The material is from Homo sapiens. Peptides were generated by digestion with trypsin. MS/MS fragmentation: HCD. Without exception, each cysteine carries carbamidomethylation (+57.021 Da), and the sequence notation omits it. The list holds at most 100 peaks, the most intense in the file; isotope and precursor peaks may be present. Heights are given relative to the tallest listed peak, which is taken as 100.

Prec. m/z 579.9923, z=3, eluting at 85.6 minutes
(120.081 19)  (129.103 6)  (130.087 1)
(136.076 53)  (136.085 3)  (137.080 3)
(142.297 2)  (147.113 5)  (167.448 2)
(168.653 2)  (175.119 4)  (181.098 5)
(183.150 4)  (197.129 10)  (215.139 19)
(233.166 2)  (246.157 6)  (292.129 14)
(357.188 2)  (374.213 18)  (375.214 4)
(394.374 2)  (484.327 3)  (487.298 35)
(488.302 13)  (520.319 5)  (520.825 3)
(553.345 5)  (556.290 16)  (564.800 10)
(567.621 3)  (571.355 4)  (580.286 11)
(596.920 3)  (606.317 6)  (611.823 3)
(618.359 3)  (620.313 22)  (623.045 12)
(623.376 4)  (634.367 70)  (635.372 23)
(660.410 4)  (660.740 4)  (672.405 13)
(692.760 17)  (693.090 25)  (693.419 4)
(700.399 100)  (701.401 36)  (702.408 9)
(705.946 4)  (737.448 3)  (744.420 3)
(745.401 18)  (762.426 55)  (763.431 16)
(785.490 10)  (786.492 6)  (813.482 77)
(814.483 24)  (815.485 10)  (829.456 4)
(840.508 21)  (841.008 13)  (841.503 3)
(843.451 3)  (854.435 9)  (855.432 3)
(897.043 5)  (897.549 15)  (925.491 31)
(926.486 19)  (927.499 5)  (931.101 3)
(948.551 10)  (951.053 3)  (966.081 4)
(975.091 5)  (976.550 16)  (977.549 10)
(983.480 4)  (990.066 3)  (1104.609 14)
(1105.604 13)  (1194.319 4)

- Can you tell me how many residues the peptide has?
  A total of 14 residues.

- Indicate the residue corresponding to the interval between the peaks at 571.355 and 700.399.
  Between the peaks lies a gap of 129.044, matching glutamate (E), for which the residue mass is 129.043.

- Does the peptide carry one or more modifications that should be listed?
  No.

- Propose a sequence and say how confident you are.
  RLTLSEIYQFLQAR [99%]

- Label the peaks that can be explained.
  imm. F 120.08, imm. Y 136.08, imm. Y iso1 137.08, y1+ 175.12, LT-H2O internal 197.13, LT internal 215.14, y2+ 246.16, YQ internal 292.13, y3-NH3+ 357.19, y3+ 374.21, y3+ iso1 375.21, b4+ 484.33, y4+ 487.30, y4+ iso1 488.30, b5-H2O+ 553.35, b5+ 571.36, y5+ 634.37, y5+ iso1 635.37, a6+ 672.41, b6+ 700.40, b6+ iso1 701.40, b6+ iso2 702.41, y6-NH3+ 745.40, y6+ 762.43, y6+ iso1 763.43, a7+ 785.49, a7+ iso1 786.49, b7+ 813.48, b7+ iso1 814.48, b7+ iso2 815.49, y7+ 925.49, y7+ iso1 926.49, a8+ 948.55, b8+ 976.55, b8+ iso1 977.55, b9+ 1104.61, b9+ iso1 1105.60

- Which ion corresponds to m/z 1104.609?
  Peak at m/z 1104.609, assigned b9+: the first 9 residues (RLTLSEIYQ), charge 1+.

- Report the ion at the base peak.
  Peak m/z 700.399 -> b6+: the first 6 residues (RLTLSE), charge 1+.